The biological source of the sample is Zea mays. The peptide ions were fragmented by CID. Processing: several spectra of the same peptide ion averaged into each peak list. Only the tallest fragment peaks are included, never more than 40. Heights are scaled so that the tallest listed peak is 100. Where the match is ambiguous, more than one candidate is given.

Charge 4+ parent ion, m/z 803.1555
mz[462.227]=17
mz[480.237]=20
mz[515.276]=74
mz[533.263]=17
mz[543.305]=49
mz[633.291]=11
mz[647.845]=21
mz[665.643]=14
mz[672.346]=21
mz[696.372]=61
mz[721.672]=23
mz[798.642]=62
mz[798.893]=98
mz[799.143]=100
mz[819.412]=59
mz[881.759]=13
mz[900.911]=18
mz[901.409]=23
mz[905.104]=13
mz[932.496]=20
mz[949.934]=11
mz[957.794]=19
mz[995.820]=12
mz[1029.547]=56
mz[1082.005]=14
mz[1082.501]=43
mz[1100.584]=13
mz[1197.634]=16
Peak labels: [(480.237, "b5-NH3"), (515.276, "y9²⁺"), (543.305, "y5"), (647.845, "y12²⁺"), (672.346, "y6"), (696.372, "y13²⁺"), (798.642, "precursor-H2O⁴⁺"), (798.893, "precursor-NH3⁴⁺"), (799.143, "precursor-NH3⁴⁺ M+1"), (819.412, "y7"), (900.911, "b17-H2O²⁺"), (901.409, "b17-NH3²⁺"), (905.104, "y25³⁺"), (932.496, "y8"), (949.934, "b18-NH3²⁺"), (957.794, "y27³⁺"), (1029.547, "y9"), (1082.005, "b21-H2O²⁺"), (1082.501, "b21-NH3²⁺"), (1100.584, "y10"), (1197.634, "y11")]
Interpretation: QPIGTAAQGTDDKDYKEPPPAPLFEPGELK
Estimated confidence: 90%
Cleavages seen: 11 of 29
Order not fixed by the main ion series: Q1-I3, G4-T5, A6-E17, P26-K30